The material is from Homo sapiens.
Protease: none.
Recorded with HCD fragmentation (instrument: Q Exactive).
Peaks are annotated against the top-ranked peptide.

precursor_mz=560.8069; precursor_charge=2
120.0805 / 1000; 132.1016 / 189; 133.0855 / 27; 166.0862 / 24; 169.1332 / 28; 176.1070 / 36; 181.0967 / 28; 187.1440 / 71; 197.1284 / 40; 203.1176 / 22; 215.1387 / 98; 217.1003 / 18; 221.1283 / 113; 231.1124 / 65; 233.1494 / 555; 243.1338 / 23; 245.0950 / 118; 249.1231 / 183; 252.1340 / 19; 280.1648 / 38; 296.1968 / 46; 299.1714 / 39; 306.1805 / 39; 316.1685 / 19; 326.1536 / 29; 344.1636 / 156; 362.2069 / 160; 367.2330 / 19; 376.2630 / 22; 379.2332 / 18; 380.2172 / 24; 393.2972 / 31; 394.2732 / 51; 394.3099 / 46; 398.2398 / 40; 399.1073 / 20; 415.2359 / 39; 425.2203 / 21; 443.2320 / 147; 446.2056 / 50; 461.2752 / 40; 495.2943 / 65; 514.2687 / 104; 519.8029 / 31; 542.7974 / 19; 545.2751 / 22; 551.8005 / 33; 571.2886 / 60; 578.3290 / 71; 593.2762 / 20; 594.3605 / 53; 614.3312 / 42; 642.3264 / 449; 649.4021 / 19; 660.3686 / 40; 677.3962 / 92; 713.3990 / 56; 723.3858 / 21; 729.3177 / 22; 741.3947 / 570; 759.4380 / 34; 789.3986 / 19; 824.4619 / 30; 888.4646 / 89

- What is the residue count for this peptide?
  Its length is 11 residues.

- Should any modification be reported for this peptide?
  Yes, oxidation on M1.

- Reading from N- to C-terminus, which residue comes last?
  The residue is leucine or isoleucine (L/I).

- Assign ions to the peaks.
  y1 +L 132.1016, y2 +T 233.1494, y3 +F 380.2172, b2 +M(ox)P 245.0950, b3 +V 344.1636, b4 +V 443.2320, b5 +A 514.2687, b6 +G 571.2886, b7 +A 642.3264, b8 +V 741.3947, b9 +F 888.4646, y2-18 215.1387, y3-18 362.2069, y4-18 461.2752, y7-18 660.3686, y8-18 759.4380, b2-64 181.0967, b3-64 280.1648, b3-18 326.1536, b4-64 379.2332, b4-18 425.2203, b7-64 578.3290, b8-64 677.3962, b8-18 723.3858, b9-64 824.4619, a2 217.1003, a3 316.1685, a4 415.2359, a7 614.3312, a8 713.3990, parent-18^2 551.8005, int(PV-28) 169.1332, int(PV) 197.1284, int(FT-28) 221.1283, int(FT-18) 231.1124, int(FT) 249.1231, int(PVV) 296.1968, int(VAGA) 299.1714, int(PVVA) 367.2330, int(PVVAGA) 495.2943, F immonium 120.0805

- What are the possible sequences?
  M(ox)PVVAGAVFTL
Estimated confidence: very high
Other possibilities: none

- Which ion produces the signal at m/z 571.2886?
  The ion observed at m/z 571.2886 is b6. It represents the first 6 residues (MPVVAG), charge 1+.

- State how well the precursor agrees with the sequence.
  Theoretical m/z 560.8072; mass error -0.5 ppm.

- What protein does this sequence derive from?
  Nuclear pore complex protein Nup205 (NUP205, Q92621), residues 1332 to 1342.

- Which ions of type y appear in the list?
  y1, y2 and y3.